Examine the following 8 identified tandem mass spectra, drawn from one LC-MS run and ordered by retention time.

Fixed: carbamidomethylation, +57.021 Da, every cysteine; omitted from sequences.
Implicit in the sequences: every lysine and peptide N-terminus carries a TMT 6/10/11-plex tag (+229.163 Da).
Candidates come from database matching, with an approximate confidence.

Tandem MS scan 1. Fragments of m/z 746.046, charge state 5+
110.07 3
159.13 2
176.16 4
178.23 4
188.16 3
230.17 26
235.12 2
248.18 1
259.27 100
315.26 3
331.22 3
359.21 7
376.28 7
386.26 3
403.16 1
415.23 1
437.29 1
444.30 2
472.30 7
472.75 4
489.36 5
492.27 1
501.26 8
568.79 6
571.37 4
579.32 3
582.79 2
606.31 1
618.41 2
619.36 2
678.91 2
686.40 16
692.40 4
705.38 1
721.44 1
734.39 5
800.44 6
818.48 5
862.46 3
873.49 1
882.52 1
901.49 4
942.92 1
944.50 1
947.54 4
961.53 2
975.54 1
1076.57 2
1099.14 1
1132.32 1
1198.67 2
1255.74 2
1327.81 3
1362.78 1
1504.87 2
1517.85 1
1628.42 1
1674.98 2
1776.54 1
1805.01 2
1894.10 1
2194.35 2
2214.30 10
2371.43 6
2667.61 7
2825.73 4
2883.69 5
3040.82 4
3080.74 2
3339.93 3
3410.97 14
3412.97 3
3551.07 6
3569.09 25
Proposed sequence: ELVDNTPKPLKEGIAKEEAEELK
Match probability: 0.99
Formula: C153[13C]20H290N33[15N]5O50
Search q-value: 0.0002
Species: Bacillus subtilis
Order taken from the database: P7-K8, P9-E12, G13-I14, A15-K16, A19-E20
Peak assignments:
230.17 → whole tag
331.22 → a1+
359.21 → b1+
376.28 → y1+
444.30 → a2+
472.30 → b2+
489.36 → y2+
571.37 → b3+
618.41 → y3+
686.40 → b4+
800.44 → b5+
818.48 → y5+
873.49 → a6+
901.49 → b6+
1076.57 → y7+
1504.87 → y9+
1674.98 → y11+
2371.43 → y15+
2825.73 → y17+
3040.82 → y19+

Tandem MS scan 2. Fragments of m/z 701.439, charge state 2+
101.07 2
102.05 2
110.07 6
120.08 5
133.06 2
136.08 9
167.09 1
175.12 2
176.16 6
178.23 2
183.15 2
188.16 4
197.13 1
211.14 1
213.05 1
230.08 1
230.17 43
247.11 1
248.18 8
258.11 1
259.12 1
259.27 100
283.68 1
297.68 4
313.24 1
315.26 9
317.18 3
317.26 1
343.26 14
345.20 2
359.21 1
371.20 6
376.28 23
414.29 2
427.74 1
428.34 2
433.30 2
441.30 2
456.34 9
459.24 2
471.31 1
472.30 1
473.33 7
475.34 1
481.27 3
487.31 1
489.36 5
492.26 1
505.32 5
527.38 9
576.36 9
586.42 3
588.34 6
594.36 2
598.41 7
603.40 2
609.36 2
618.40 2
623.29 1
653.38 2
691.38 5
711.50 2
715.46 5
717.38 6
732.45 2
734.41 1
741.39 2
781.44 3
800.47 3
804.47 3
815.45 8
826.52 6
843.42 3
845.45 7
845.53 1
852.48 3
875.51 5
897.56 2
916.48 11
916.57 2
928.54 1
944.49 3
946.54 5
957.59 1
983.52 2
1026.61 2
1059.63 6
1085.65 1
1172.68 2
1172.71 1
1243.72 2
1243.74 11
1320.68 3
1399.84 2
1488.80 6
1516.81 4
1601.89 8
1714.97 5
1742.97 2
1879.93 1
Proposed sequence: LLAAIDAEK
Match probability: 0.99
Formula: C58[13C]8H114N12[15N]2O18
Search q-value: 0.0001
Species: Bacillus subtilis
Order taken from the database: none
Peak assignments:
102.05 → imm. E
230.17 → whole tag
315.26 → a1+
343.26 → b1+
376.28 → y1+
428.34 → a2+
456.34 → b2+
487.31 → y2-H2O+
505.32 → y2+
527.38 → b3+
576.36 → y3+
598.41 → b4+
691.38 → y4+
711.50 → b5+
804.47 → y5+
826.52 → b6+
875.51 → y6+
897.56 → b7+
928.54 → y7-H2O+
946.54 → y7+
1026.61 → b8+
1059.63 → y8+

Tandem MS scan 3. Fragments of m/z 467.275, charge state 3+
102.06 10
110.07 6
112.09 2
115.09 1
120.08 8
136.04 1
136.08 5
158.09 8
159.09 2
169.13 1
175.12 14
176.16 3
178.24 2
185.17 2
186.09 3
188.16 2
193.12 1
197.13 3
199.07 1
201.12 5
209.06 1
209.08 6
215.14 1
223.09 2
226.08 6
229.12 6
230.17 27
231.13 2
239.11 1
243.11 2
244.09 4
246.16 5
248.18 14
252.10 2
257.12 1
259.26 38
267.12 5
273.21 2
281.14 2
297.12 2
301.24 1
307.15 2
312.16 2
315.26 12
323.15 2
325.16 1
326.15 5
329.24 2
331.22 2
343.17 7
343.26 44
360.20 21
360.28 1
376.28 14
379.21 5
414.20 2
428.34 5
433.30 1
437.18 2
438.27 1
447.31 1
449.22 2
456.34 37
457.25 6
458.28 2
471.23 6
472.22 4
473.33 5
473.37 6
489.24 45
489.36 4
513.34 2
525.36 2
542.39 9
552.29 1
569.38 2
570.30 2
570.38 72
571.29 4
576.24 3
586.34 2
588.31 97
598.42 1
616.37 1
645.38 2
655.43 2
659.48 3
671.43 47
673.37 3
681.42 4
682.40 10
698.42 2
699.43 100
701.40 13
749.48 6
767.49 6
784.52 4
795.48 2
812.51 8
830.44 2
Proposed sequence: LLNEIVENAR
Match probability: 0.99
Formula: C58[13C]4H107N16[15N]O19
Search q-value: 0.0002
Order taken from the database: none
Peak assignments:
102.06 → imm. E
112.09 → imm. R-NH3
158.09 → y1-NH3+
175.12 → y1+
186.09 → internal-NA
201.12 → internal-VE-CO
226.08 → internal-NE-H2O
229.12 → internal-VE
230.17 → whole tag
244.09 → internal-NE
246.16 → y2+
315.26 → a1+
343.17 → y3-NH3+
343.26 → b1+
360.20 → y3+
414.20 → internal-VENA
428.34 → a2+
456.34 → b2+
471.23 → y4-H2O+
472.22 → y4-NH3+
489.24 → y4+
542.39 → a3+
570.30 → y5-H2O+
570.38 → b3+
571.29 → y5-NH3+
588.31 → y5+
671.43 → a4+
681.42 → b4-H2O+
682.40 → b4-NH3+
699.43 → b4+
701.40 → y6+
784.52 → a5+
795.48 → b5-NH3+
812.51 → b5+
830.44 → y7+

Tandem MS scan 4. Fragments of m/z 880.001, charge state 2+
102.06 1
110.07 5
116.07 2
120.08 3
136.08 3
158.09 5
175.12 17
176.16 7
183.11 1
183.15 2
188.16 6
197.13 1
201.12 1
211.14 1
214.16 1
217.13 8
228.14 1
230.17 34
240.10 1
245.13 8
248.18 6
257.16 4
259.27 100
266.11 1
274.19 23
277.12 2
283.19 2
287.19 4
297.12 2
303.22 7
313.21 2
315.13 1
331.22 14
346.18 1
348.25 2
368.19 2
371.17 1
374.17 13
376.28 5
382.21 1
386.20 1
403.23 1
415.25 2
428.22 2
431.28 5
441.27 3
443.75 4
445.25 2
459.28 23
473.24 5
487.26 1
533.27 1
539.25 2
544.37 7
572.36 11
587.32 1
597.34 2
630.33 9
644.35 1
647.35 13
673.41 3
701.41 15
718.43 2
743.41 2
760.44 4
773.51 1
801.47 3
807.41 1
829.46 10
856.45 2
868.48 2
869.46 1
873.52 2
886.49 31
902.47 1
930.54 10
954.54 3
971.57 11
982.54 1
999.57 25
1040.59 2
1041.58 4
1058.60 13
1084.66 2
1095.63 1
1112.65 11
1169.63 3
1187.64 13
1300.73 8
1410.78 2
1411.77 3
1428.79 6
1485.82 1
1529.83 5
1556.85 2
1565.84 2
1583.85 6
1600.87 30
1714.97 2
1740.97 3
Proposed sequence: TQIEQGLLPFEVR
Match probability: 0.99
Formula: C77[13C]4H132N19[15N]O23
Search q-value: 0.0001
Species: Bacillus subtilis
Order taken from the database: P9-F10
Peak assignments:
102.06 → imm. E
120.08 → imm. F
158.09 → y1-NH3+
175.12 → y1+
183.15 → internal-LP-CO
211.14 → internal-LP
217.13 → internal-PF-CO
230.17 → whole tag
245.13 → internal-PF
257.16 → y2-NH3+
274.19 → y2+
277.12 → internal-FE
297.12 → internal-EQG-H2O
303.22 → a1+
315.13 → internal-EQG
331.22 → b1+
374.17 → internal-PFE
386.20 → y3-NH3+
403.23 → y3+
428.22 → internal-IEQG
431.28 → a2+
441.27 → b2-H2O+
459.28 → b2+
473.24 → internal-PFEV
487.26 → internal-LPFE
533.27 → y4-NH3+
544.37 → a3+
572.36 → b3+
630.33 → y5-NH3+
647.35 → y5+
673.41 → a4+
701.41 → b4+
743.41 → y6-NH3+
760.44 → y6+
801.47 → a5+
829.46 → b5+
868.48 → b6-H2O+
869.46 → b6-NH3+
873.52 → y7+
886.49 → b6+
930.54 → y8+
971.57 → a7+
982.54 → b7-NH3+
999.57 → b7+
1040.59 → y9-H2O+
1041.58 → y9-NH3+
1058.60 → y9+
1084.66 → a8+
1095.63 → b8-NH3+
1112.65 → b8+
1169.63 → y10-H2O+
1187.64 → y10+
1300.73 → y11+
1410.78 → y12-H2O+
1411.77 → y12-NH3+
1428.79 → y12+
1485.82 → b11+

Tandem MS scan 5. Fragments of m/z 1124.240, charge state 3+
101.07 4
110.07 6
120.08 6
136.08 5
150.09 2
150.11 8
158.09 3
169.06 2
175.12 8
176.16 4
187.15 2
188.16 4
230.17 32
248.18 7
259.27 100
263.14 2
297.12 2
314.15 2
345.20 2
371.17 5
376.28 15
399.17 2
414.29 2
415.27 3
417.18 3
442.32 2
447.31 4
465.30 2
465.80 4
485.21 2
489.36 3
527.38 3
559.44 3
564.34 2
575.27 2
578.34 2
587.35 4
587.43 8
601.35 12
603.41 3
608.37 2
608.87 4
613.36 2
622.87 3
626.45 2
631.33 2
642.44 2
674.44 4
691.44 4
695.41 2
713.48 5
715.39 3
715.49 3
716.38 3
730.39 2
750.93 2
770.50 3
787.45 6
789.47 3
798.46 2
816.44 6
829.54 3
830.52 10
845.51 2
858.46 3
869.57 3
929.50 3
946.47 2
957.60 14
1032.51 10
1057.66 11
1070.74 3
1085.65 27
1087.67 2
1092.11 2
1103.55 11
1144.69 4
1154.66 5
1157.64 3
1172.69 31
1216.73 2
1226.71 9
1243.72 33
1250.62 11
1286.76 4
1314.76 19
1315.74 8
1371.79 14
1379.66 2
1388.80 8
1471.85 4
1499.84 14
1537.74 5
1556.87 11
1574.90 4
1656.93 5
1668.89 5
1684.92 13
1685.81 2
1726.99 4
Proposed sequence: LALVSGVFAESGQNASSTDEM[Oxidation]LEDAVQK
Match probability: 0.90
Competing matches: KQNQQSAAGQGQFGTEFASETDAQQVR via the M+1 peak - 0.05
More than one sequence is compatible with the scan.
Formula: C138[13C]8H238N34[15N]2O52S
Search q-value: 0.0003
Species: Bacillus subtilis
Order taken from the database: L1-A2, F8-A9, S11-E23, V26-Q27
Peak assignments (first sequence):
101.07 → imm. Q
120.08 → imm. F
230.17 → whole tag
376.28 → y1+
414.29 → b2+
527.38 → b3+
603.41 → y3+
626.45 → b4+
674.44 → y4+
713.48 → b5+
770.50 → b6+
789.47 → y5+
869.57 → b7+
1087.67 → b9+
1216.73 → b10+
Probably mixed in: KQNQQSAAGQGQFGTEFASETNAQQVR [z=3] - y1+ 175.12, y5+ 601.35, y6+ 715.39, b2+ 715.49, y7+ 816.44, b3+ 829.54, b4+ 957.60, y9+ 1032.51, b5+ 1085.65, y10+ 1103.55, b6+ 1172.69, b7+ 1243.72, y11+ 1250.62, b8+ 1314.76, b9+ 1371.79, y12+ 1379.66, b10+ 1499.84, y14+ 1537.74, b11+ 1556.87, b12+ 1684.92

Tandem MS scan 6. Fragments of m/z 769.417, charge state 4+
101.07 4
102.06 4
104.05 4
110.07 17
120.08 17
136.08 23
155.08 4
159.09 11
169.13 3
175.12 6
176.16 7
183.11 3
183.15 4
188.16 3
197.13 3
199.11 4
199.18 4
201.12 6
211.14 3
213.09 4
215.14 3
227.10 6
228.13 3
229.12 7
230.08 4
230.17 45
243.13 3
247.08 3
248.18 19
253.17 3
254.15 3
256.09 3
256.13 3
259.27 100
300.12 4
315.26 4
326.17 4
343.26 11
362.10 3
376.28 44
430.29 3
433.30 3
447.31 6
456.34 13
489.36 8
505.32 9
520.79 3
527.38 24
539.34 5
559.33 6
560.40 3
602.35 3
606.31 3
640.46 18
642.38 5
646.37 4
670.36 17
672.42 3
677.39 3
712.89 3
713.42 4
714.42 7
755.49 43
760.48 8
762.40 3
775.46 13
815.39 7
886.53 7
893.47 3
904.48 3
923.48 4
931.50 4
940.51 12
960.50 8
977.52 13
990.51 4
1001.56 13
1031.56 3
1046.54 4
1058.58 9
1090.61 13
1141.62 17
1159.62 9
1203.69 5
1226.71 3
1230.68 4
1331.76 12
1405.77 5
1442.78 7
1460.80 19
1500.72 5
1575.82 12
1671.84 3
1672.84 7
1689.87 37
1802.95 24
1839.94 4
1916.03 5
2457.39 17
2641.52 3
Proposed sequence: LIAIDMDGTLLNDEQLISDENRK
Match probability: 0.99
Formula: C126[13C]8H226N32[15N]2O45S
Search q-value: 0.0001
Species: Bacillus subtilis
Order taken from the database: S18-D19, E20-R22
Peak assignments:
101.07 → imm. Q
102.06 → imm. E
104.05 → imm. M
183.11 → internal-IS-H2O
197.13 → internal-TL-H2O
201.12 → internal-IS
215.14 → internal-TL
228.13 → internal-LN
229.12 → internal-ID
230.08 → internal-ND
230.17 → whole tag
247.08 → internal-DM
315.26 → a1+
343.26 → b1+
362.10 → internal-DMD
376.28 → y1+
456.34 → b2+
527.38 → b3+
602.35 → y8++
640.46 → b4+
755.49 → b5+
775.46 → y4+
886.53 → b6+
893.47 → y13-NH3++
960.50 → y6-NH3+
977.52 → y6+
1001.56 → b7+
1058.58 → b8+
1090.61 → y7+
1141.62 → b9-H2O+
1159.62 → b9+
1203.69 → y8+
1331.76 → y9+
1442.78 → y10-H2O+
1460.80 → y10+
1575.82 → y11+
1672.84 → y12-NH3+
1689.87 → y12+
1802.95 → y13+
1916.03 → y14+

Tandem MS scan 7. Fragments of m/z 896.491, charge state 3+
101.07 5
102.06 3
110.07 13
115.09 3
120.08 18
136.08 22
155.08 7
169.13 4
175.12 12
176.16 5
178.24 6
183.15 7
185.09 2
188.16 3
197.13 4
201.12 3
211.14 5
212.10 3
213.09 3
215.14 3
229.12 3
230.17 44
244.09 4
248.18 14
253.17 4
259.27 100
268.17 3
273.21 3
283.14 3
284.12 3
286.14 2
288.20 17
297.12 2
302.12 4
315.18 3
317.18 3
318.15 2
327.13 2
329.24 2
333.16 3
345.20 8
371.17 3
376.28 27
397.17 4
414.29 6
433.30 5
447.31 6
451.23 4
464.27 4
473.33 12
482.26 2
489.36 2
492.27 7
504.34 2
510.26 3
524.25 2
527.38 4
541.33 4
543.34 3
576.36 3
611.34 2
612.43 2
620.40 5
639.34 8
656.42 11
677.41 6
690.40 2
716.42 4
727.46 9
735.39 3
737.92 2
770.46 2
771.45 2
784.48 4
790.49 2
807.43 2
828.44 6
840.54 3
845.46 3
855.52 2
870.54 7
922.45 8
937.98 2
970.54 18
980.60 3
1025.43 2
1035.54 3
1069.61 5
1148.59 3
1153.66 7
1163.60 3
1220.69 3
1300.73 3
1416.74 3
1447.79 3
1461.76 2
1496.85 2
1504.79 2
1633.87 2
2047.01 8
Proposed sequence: VIGIDLGTTNSCVAVLEGGEPK
Match probability: 0.90
Formula: C111[13C]8H201N27[15N]2O38S
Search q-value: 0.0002
Species: Bacillus subtilis
Order taken from the database: I2-I4, G7-S11, C12-L16, G18-E20
Peak assignments:
102.06 → imm. E
230.17 → whole tag
329.24 → b1+
376.28 → y1+
473.33 → y2+
612.43 → b4+
716.42 → y5+
727.46 → b5+
828.44 → y6-NH3+
840.54 → b6+
845.46 → y6+
980.60 → b8-H2O+
1300.73 → b11+

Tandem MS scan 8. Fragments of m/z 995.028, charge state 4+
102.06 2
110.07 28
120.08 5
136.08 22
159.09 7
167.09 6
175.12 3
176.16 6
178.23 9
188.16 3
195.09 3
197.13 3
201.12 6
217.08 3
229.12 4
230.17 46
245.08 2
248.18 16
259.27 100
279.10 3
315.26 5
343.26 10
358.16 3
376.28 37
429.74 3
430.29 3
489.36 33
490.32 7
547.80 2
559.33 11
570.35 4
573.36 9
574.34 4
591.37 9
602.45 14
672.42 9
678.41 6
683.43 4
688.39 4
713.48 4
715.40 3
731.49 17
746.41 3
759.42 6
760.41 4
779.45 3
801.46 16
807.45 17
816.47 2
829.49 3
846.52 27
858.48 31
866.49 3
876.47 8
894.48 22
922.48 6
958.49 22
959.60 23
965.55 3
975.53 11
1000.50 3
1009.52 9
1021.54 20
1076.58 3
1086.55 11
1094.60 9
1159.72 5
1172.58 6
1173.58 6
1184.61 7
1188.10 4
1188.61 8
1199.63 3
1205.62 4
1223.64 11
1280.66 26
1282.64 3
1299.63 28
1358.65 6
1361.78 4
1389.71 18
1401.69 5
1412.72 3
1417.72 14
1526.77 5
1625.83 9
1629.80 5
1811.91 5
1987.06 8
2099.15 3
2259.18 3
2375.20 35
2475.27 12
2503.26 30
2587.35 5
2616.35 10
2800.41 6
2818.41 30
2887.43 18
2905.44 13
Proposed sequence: LFTSESVTEGHPDKICDQISDSILDEILK
Match probability: 0.99
Formula: C166[13C]12H289N38[15N]3O58S
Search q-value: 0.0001
Species: Bacillus subtilis
Order taken from the database: V7-T8, P12-D13, I15-D17, S20-D21
Peak assignments:
102.06 → imm. E
110.07 → imm. H
120.08 → imm. F
167.09 → internal-GH-CO
195.09 → internal-GH
201.12 → internal-VT
217.08 → internal-SE
229.12 → internal-LD
230.17 → whole tag
245.08 → internal-DE
315.26 → a1+
343.26 → b1+
358.16 → internal-LDE
376.28 → y1+
489.36 → y2+
490.32 → b2+
570.35 → internal-PDK
573.36 → b3-H2O+
591.37 → b3+
602.45 → y3+
678.41 → b4+
683.43 → internal-PDKI
713.48 → y4-H2O+
731.49 → y4+
746.41 → internal-DKIC
779.45 → a5+
807.45 → b5+
829.49 → y5-NH3+
846.52 → y5+
866.49 → a6+
876.47 → b6-H2O+
894.48 → b6+
958.49 → internal-PDKICD
959.60 → y6+
975.53 → b7-H2O+
1076.58 → b8-H2O+
1094.60 → b8+
1159.72 → y8+
1188.10 → b17++
1188.61 → b17++ M+1
1205.62 → b9-H2O+
1223.64 → b9+
1280.66 → b10+
1361.78 → y10+
1417.72 → b11+
1629.80 → b13+
1987.06 → b14+
2375.20 → b17+
2475.27 → a18+
2503.26 → b18+
2616.35 → b19+
2800.41 → b21-H2O+
2818.41 → b21+
2887.43 → b22-H2O+
2905.44 → b22+

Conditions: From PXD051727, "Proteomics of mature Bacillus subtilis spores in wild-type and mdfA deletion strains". This one is from Bacillus subtilis PY79. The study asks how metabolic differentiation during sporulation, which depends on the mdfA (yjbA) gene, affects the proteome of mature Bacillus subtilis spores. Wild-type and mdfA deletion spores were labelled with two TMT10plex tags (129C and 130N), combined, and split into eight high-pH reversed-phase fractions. Experimental condition: strain: PY79; material: mature spores; extract: high pH reversed-phase peptide fraction; fraction: 4. The peptides result from digestion with trypsin. Instrument: Orbitrap Fusion.